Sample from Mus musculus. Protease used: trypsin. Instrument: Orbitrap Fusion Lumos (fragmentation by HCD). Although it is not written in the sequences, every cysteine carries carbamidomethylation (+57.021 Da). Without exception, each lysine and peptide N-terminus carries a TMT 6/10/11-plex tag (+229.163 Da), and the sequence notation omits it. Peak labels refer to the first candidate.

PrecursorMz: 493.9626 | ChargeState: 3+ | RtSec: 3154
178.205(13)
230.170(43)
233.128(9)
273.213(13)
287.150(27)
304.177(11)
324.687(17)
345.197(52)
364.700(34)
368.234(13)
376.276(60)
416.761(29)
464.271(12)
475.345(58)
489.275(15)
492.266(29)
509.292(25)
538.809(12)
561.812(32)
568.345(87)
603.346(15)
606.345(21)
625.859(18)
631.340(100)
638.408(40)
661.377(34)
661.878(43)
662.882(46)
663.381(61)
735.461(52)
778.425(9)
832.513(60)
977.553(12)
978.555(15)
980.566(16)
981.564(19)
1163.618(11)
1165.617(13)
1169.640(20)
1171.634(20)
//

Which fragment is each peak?
y1 376.276, y2 475.345, y3 638.408, y4 735.461, y4++ 368.234, y5 832.513, y5++ 416.761, y7++ 568.345, b1 345.197, b2 492.266, b3++ 324.687, b3-NH3 631.340, b4-NH3++ 364.700, a2 464.271, int(FR) 304.177, cleaved tag 230.170

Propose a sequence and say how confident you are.
  DFRPPYVK (99%)

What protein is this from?
Pyrethroid hydrolase Ces2e (Ces2e, Q8BK48), residues 447 to 454.